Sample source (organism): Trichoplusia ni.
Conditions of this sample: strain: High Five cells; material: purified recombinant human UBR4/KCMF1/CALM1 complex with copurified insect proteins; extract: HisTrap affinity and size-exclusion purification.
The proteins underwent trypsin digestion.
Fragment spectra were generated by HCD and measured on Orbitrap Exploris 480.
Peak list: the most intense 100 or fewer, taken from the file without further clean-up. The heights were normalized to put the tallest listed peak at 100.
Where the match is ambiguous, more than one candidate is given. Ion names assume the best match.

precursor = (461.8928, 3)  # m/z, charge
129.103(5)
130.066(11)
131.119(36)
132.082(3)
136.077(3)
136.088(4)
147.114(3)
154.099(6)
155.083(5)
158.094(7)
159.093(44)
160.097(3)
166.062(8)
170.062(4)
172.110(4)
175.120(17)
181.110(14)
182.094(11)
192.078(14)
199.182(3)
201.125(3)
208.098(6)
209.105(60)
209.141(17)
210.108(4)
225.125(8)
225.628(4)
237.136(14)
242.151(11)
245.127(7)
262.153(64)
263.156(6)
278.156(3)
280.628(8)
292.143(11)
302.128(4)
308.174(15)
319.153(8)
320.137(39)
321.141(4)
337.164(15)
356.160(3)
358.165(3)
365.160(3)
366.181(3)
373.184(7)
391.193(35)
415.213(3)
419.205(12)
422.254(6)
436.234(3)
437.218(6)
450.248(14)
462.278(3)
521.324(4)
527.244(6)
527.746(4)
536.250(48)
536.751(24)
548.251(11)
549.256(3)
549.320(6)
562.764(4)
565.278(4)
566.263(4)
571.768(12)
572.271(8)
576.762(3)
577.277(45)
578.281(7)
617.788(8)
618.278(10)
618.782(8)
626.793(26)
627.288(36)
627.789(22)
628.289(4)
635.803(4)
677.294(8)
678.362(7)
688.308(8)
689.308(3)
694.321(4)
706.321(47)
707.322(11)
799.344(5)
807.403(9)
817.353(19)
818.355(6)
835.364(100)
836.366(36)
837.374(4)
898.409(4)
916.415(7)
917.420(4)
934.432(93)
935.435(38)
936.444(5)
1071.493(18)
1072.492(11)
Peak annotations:
175.12 → y1 +R
262.15 → y2 +S
391.19 → y3 +E
577.28 → y4 +W
706.32 → y5 +E
835.36 → y6 +E
934.43 → y7 +V
1071.49 → y8 +H
536.25 → y8^2
571.77 → y9^2 +A
635.80 → y10^2 +Q
242.15 → b2 +LQ
450.25 → b4 +AH
549.32 → b5 +V
678.36 → b6 +E
807.40 → b7 +E
158.09 → y1-NH3
245.13 → y2-NH3
373.18 → y3-H2O
280.63 → y4-NH3^2
688.31 → y5-H2O
817.35 → y6-H2O
916.42 → y7-H2O
527.24 → y8-H2O^2
562.76 → y9-H2O^2
626.79 → y10-H2O^2
627.29 → y10-NH3^2
225.13 → b2-NH3
422.25 → a4
521.32 → a5
181.11 → int AH-CO
209.11 → int AH
209.14 → int HV-CO
237.14 → int HV
308.17 → int AHV
337.16 → int QAH
358.17 → int VEE
366.18 → int HVE
436.23 → int QAHV
437.22 → int AHVE
159.09 → Imm-W
160.10 → Imm-W iso1
210.11 → int AH iso1
263.16 → y2 iso1
527.75 → y8-H2O^2 iso1
536.75 → y8^2 iso1
572.27 → y9^2 iso1
578.28 → y4 iso1
627.79 → y10-NH3^2 iso1
628.29 → y10-NH3^2 iso2
689.31 → y5-H2O iso1
707.32 → y5 iso1
818.36 → y6-H2O iso1
836.37 → y6 iso1
837.37 → y6 iso2
917.42 → y7-H2O iso1
935.44 → y7 iso1
936.44 → y7 iso2
1072.49 → y8 iso1
Interpretation: LQAHVEEWESR
Certainty: 99%
Next best: none found
Molecular formula: C60H90N18O20
Precursor mass error: -0.9 ppm
Matched intensity: 78%
From protein: [histone H3]-trimethyl-L-lysine(4) demethylase (LOC113495873, A0A7E5VQQ5)
Location: 925-935
Residues whose order the peaks leave open: none